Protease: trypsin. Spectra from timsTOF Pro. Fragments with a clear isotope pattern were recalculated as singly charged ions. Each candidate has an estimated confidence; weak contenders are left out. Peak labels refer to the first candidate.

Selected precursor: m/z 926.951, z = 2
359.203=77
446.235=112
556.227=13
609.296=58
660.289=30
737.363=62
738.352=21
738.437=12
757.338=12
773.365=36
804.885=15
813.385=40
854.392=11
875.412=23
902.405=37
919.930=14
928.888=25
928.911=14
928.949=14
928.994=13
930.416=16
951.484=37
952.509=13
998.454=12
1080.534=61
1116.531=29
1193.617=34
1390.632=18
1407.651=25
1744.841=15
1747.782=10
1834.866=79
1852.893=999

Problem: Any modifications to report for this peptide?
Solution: Yes, specifically hydroxyisobutyrylation on K9.

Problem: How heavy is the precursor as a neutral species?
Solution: 1851.887 Da, calculated as (m/z − 1.00728) × 2.

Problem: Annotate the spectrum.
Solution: 359.203 y3; 446.235 y4; 609.296 y5; 660.289 b6; 737.363 y6; 773.365 b7; 813.385 y13++; 902.405 b8; 951.484 y7; 1080.534 y8; 1116.531 b9; 1193.617 y9; 1390.632 b11-NH3; 1407.651 b11; 1852.893 p

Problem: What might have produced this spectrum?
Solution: NLSSEELEK(+86.04)QYSPSR
How sure: fairly confident, 90%

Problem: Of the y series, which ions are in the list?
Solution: y3, y4, y5, y6, y7, y8, y9 and y13.

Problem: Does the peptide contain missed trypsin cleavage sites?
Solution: It has none.

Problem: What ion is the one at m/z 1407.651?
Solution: m/z: 1407.651 | Ion: b11 | Description: the first 11 residues (NLSSEELEKQY), charge 1+